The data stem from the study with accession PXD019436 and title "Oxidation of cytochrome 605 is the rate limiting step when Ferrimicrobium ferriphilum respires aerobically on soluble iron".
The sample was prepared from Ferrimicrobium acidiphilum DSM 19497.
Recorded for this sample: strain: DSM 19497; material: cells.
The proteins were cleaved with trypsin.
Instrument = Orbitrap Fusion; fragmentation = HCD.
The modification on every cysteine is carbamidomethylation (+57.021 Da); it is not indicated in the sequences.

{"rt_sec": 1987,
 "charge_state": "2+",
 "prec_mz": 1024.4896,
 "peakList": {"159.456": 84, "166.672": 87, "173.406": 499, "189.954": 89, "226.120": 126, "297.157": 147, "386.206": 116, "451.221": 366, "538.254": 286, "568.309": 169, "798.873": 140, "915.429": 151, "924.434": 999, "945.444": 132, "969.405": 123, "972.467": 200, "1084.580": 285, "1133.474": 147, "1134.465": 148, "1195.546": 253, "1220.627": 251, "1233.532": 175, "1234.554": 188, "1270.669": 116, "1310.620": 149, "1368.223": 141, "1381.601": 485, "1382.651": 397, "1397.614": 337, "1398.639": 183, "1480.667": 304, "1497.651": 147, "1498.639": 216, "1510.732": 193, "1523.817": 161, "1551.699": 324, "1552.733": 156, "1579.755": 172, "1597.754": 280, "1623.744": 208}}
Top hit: ISPQAAVDASYHAAGASPTSF
Confidence: probable
Mods: none
Chemical formula: C90H134N24O31
Calculated mass: 2046.9647 Da
Mass error: -0.0 ppm
Share of listed intensity explained: 52%
Bonds covered: 9 of 20
Source protein: Lipoprotein (FEAC_17750, A0A0D8FT10)
Location: 44-64
Taxon: Ferrimicrobium acidiphilum
Neutral mass: 2046.965 Da
Peptide ends: one end was not made by the enzyme
Order not fixed by the main ion series: I1-S2, P3-A5, D8-A9, S10-Y11, H12-A14, G15-A16, P18-F21
Assigned peaks: 451.221 -> y4; 538.254 -> y5; 945.444 -> y10; 1195.546 -> y12; 1381.601 -> y14; 1480.667 -> y15; 1551.699 -> y16; 924.434 -> y19 2+; 568.309 -> b6; 1382.651 -> b14; 1510.732 -> b16; 1597.754 -> b17; 915.429 -> y19-H2O 2+; 1579.755 -> b17-H2O; 226.120 -> int PQ; 297.157 -> int PQA